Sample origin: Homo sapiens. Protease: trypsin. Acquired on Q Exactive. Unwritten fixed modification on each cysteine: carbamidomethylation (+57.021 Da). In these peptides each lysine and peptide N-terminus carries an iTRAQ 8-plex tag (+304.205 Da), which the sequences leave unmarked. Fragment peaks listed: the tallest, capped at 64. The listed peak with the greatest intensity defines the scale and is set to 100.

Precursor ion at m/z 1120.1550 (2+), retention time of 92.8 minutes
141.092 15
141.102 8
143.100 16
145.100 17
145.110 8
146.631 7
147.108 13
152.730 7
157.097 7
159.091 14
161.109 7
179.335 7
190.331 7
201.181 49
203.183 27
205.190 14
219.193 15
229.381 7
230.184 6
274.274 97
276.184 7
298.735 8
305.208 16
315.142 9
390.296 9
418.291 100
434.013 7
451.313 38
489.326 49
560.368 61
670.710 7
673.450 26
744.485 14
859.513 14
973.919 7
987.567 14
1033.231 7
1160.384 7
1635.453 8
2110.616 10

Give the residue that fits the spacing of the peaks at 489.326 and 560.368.
The spacing comes out at 71.042. That corresponds to alanine (A), residue mass 71.037.

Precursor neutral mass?
First m/z − 1.00728, then × 2: 2238.295 Da.

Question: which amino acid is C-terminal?
K (lysine).

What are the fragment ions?
159.091 = Imm-W, 305.208 = intact tag, 315.142 = internal QW, 390.296 = a1, 418.291 = b1, 451.313 = y1, 489.326 = b2, 560.368 = b3, 673.450 = b4, 744.485 = b5, 859.513 = b6, 987.567 = b7

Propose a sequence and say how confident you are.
{"LAALADQWQFLVQK": "very high, 99%"}